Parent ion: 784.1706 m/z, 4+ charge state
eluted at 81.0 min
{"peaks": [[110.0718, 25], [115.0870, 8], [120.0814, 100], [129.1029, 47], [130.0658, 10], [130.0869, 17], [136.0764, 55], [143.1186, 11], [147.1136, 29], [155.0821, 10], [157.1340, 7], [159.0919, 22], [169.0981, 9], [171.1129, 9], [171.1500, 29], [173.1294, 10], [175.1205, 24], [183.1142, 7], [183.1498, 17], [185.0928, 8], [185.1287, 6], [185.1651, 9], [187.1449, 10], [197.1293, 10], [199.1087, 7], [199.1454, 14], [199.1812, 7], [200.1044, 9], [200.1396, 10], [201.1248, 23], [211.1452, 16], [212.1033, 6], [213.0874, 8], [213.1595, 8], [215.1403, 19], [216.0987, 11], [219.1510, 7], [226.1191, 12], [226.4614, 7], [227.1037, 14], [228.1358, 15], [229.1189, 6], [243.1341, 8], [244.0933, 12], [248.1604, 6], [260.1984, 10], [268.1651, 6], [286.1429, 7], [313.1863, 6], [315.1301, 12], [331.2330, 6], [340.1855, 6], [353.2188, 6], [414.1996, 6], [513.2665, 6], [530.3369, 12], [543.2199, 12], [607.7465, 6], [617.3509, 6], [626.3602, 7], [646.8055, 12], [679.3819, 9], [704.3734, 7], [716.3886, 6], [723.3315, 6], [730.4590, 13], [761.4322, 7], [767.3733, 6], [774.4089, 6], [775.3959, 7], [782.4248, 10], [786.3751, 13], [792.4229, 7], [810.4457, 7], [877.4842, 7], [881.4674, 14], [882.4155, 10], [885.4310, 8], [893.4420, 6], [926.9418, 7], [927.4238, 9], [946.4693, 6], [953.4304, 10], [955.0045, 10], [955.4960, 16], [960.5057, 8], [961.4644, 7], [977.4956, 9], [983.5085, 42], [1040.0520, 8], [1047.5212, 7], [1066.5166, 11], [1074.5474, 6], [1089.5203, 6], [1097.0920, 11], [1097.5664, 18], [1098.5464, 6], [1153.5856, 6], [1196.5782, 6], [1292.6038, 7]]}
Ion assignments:
147.1136 → y1
260.1984 → y2
331.2330 → y3
530.3369 → y5
730.4590 → y7
881.4674 → y16++
955.0045 → y17++
983.5085 → y18++
1040.0520 → y19++
1097.0920 → y20++
199.1454 → b2
313.1863 → b3
513.2665 → b5
626.3602 → b6
129.1029 → y1-H2O
130.0869 → y1-NH3
946.4693 → y17-NH3++
810.4457 → b8-H2O
171.1500 → a2
315.1301 → internal-NEA
414.1996 → internal-VNEA
120.0814 → immonium F
Ranked matches:
  VVNEALTTLNLGFNEIRDEGAFSIAQALK (probable)
Calculated mass: 3132.6455 Da; Intensity explained: 34%; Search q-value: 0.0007; Observed mass: 3132.653 Da; Order taken from the database: E4-A5, T7-L9, N14-F22, S23-I24, A25-Q26

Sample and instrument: The sample was digested using trypsin. The fragmentation method was HCD.